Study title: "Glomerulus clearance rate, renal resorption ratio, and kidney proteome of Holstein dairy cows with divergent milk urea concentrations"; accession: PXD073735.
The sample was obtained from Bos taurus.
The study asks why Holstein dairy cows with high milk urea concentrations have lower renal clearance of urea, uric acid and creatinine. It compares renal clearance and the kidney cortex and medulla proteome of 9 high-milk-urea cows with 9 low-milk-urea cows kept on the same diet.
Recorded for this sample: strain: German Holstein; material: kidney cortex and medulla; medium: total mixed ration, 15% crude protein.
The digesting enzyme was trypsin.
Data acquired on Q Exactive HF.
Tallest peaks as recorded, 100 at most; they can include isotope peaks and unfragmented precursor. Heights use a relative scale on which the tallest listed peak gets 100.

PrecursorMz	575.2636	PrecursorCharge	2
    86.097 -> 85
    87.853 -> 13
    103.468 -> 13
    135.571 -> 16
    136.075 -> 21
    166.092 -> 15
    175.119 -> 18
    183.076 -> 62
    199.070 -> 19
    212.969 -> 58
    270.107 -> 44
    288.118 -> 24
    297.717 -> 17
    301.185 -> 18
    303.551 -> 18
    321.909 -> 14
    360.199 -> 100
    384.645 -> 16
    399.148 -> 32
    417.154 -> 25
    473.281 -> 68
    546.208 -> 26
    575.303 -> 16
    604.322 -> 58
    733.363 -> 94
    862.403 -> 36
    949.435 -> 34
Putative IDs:
  [Acetyl]-SASEEMLGGAR (confident)
Elemental formula: C45H76N14O19S; Calculated mass: 1148.5132 Da; Precursor error: -0.5 ppm; Backbone bonds with an ion: 7 of 10; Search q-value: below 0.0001; Protein match: dCTP pyrophosphatase 1 (DCTPP1, Q32KY6); Position in protein: 2-12; Order taken from the database: S1-A2, G8-A10
Assigned peaks: 360.199 (y4); 733.363 (y7); 86.097 (L/I immonium); 473.281 (y5); 183.076 (b2-H2O); 604.322 (y6); 270.107 (b3-H2O); 862.403 (y8); 949.435 (y9); 399.148 (b4-H2O); 546.208 (b5); 417.154 (b4); 288.118 (b3); 175.119 (y1)